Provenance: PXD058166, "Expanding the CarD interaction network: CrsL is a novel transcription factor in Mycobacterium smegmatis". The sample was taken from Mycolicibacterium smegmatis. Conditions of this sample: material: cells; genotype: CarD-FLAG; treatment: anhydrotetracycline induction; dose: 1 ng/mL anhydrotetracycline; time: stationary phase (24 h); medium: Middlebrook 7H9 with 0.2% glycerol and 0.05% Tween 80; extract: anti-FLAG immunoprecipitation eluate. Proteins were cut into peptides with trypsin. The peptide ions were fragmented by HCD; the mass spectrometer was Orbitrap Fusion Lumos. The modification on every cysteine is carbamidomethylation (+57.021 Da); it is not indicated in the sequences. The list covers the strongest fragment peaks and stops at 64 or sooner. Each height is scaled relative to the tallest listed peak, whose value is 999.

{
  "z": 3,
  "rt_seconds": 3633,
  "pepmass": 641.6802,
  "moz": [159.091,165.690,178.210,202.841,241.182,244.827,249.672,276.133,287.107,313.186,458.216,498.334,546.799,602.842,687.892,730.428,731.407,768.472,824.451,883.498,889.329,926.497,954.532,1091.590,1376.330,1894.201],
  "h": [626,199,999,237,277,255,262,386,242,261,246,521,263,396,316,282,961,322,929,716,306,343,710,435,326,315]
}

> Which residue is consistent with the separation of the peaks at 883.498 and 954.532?
The peaks are 71.034 apart, matching alanine (A) with residue mass 71.037.

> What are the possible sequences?
AGFWSGLLHADAAGAPLLR
Certainty: secure
Alternative assignments: none close

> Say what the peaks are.
731.407 y15^2 | 824.451 y16^2 | 883.498 y9 | 954.532 y10 | 159.091 W immonium | 498.334 y4 | 1091.590 y11 | 602.842 y12^2 | 276.133 b3 | 926.497 y18^2 | 768.472 y8 | 687.892 y14^2 | 249.672 y4^2

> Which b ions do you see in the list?
b3.

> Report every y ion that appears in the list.
y4, y8, y9, y10, y11, y12, y14, y15, y16 and y18.

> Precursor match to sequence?
m/z calculated: 641.6794. Resulting error: +1.3 ppm.